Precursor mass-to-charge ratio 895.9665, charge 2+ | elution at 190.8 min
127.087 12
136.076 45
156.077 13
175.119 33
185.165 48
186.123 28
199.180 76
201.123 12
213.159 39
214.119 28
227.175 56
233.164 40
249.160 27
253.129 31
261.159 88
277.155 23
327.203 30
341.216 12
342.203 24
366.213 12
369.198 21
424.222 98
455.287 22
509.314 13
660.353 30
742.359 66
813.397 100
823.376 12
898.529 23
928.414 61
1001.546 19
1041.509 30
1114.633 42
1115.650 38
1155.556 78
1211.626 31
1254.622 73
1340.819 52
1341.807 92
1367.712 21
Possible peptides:
  FLYIVNLDAPFEGHR, almost certain, 99%
Mods: none | Calculated monoisotopic mass: 1789.9152 Da | Mass error: +1.8 ppm | Backbone bonds with an ion: 10 of 14 | Source protein: GATOR2 complex protein WDR59 (WDR59, Q6PJI9) | Protein positions: 38-52 | Taxon: Homo sapiens
Peak assignments: [(136.076, "Imm-Y"), (175.119, "y1"), (185.165, "int IV-28"), (186.123, "int VN-28"), (213.159, "int IV"), (214.119, "int VN"), (233.164, "a2"), (249.160, "int LY-28"), (261.159, "b2"), (277.155, "int LY"), (327.203, "int IVN"), (369.198, "y3"), (424.222, "b3"), (742.359, "y6"), (813.397, "y7"), (928.414, "y8"), (1041.509, "y9"), (1155.556, "y10"), (1254.622, "y11"), (1367.712, "y12")]

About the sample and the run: Sample source (organism): Homo sapiens. Sample details: strain: LoVo. Digest: trypsin. Tandem mass spectra were obtained by HCD.